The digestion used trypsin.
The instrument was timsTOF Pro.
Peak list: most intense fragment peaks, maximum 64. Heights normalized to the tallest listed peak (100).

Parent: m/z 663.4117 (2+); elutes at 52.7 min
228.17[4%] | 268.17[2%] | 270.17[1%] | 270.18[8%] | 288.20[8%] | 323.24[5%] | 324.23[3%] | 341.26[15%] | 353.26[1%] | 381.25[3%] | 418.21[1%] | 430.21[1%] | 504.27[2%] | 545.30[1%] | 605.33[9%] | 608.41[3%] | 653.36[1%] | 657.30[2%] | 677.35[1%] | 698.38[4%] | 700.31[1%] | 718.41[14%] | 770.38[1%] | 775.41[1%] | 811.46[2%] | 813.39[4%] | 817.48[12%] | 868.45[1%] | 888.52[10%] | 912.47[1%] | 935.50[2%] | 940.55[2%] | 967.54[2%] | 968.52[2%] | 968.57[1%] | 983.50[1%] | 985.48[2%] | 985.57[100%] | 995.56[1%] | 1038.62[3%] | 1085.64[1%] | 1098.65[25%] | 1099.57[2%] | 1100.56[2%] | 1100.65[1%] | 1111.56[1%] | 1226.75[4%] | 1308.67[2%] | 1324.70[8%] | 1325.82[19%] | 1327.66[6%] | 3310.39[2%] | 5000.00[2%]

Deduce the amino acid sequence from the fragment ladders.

Neutral mass 1324.809 Da (precursor m/z 663.4117, 2+).

The y series is read from the C-terminus and starts from water plus a proton (19.018):
y2 288.20: +269.18 = possibly L/I + R
y4 504.27: +216.07 = possibly D + T, or E + S
y5 605.33: +101.06 = T
y6 718.41: +113.08 = L/I
y7 817.48: +99.07 = V
y8 888.52: +71.04 = A
y9 985.57: +97.05 = P
y10 1098.65: +113.08 = L/I
y11 1226.75: +128.10 = K
Beyond the last y ion, up to the whole peptide (MH+): 99.07 = V

For the b series, read from the N-terminus and start from a proton (1.007):
b2 228.17: +227.16 = possibly K + V
b3 341.26: +113.09 = L/I
b 608.41: +267.15 = a gap that this step does not resolve
b 1038.62: +430.21 = a gap that this step does not resolve
Last b ion to MH+ minus water: 269.19 = possibly L/I + R

Reading, N- to C-terminus: VKLPAVLT<216.07><269.18> (unresolved stretches are given as masses). Read L as L or I.

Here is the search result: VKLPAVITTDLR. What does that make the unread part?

216.07 Da is TD, whose residues add up to 216.075.
269.18 Da is LR, whose residues add up to 269.185.
Peptide mass: 1324.808 Da (calculated).

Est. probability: 99%
Identified fragments: b(2) = 228.17, int. PAV = 268.17, y(2) = 288.20, b(3)-H2O = 323.24, b(3)-NH3 = 324.23, b(3) = 341.26, int. LPAV = 381.25, y(4) = 504.27, y(5) = 605.33, b(6) = 608.41, y(6) = 718.41, y(7) = 817.48, y(8) = 888.52, y(9) = 985.57, b(10) = 1038.62, y(10) = 1098.65, y(11) = 1226.75, p = 1325.82